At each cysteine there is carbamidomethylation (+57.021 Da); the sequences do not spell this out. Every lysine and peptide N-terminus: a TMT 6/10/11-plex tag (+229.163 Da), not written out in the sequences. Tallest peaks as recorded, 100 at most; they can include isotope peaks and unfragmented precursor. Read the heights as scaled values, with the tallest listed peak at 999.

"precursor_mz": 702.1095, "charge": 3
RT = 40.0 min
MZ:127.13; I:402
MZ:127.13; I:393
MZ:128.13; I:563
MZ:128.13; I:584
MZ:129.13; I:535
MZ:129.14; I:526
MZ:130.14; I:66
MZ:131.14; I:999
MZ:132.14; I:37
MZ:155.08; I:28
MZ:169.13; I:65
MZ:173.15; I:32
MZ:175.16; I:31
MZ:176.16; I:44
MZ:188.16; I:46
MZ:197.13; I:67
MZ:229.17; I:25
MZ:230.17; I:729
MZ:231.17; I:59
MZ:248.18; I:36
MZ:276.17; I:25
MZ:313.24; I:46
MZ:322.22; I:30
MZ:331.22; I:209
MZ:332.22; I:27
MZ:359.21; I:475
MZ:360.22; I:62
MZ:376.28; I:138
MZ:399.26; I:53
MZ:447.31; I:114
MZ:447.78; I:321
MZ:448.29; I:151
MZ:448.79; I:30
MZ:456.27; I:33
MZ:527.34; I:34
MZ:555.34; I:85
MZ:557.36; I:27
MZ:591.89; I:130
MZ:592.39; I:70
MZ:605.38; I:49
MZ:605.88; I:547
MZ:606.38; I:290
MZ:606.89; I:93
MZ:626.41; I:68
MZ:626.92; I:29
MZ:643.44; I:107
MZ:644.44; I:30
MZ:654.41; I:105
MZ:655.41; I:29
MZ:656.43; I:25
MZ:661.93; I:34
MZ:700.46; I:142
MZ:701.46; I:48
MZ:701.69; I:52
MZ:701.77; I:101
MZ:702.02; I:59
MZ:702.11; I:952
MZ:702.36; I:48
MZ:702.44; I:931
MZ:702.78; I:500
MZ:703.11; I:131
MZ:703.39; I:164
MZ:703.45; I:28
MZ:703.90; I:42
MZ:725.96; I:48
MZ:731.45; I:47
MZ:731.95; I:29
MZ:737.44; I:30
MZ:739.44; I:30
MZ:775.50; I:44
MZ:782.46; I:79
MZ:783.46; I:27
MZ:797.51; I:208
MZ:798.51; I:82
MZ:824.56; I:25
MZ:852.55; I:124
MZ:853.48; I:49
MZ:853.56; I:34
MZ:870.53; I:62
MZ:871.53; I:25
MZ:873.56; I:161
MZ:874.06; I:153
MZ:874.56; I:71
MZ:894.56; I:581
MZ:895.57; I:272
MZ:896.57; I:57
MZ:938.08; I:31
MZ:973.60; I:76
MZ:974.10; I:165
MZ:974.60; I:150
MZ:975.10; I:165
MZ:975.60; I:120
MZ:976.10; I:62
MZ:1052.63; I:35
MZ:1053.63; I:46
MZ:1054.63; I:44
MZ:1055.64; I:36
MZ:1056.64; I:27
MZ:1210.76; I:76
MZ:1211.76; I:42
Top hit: EPVVQAKPPGPVAK [0.99]
Formula: C89[13C]12H169N20[15N]3O24 | Calculated mass: 2103.3024 Da | Intensity explained: 86% | Bonds covered: 12 of 13 | Protein: NADH dehydrogenase [ubiquinone] 1 beta subcomplex subunit 6 (NDUFB6, I3KLX8) | Observed mass: 2103.307 Da
Peaks accounted for:
mz,ion
376.28,y1
447.31,y2
643.44,y4
322.22,y4^2
700.46,y5
797.51,y6
399.26,y6^2
894.56,y7
447.78,y7^2
626.41,y8^2
661.93,y9^2
725.96,y10^2
775.50,y11^2
873.56,y13^2
359.21,b1
456.27,b2
555.34,b3
654.41,b4
782.46,b5
1210.76,b7
605.88,b7^2
731.45,b10^2
331.22,a1
527.34,a3
702.11,p^3
155.08,int. PG
169.13,int. PV-CO
197.13,int. PV
557.36,int. QAK
656.43,int. VQAK
852.55,int. PVVQAK
230.17,intact tag
127.13,tag reporter
127.13,tag reporter
128.13,tag reporter
128.13,tag reporter
129.13,tag reporter
129.14,tag reporter
130.14,tag reporter
131.14,tag reporter
132.14,tag reporter isotope
231.17,intact tag isotope
332.22,a1 isotope
360.22,b1 isotope
448.29,y7^2 isotope
448.79,y7^2 2nd isotope
606.38,b7^2 isotope
606.89,b7^2 2nd isotope
626.92,y8^2 isotope
644.44,y4 isotope
655.41,b4 isotope
701.46,y5 isotope
702.44,p^3 isotope
702.78,p^3 2nd isotope
703.11,p^3 3rd isotope
731.95,b10^2 isotope
783.46,b5 isotope
798.51,y6 isotope
853.56,int. PVVQAK isotope
874.06,y13^2 isotope
874.56,y13^2 2nd isotope
895.57,y7 isotope
896.57,y7 2nd isotope
1211.76,b7 isotope

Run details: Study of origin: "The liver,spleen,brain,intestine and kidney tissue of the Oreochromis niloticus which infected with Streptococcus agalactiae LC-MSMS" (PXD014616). The sample originates from Oreochromis niloticus niloticus. Experimental condition: fraction: 5. Protease used: trypsin. Tandem mass spectra were obtained on Q Exactive by means of HCD fragmentation.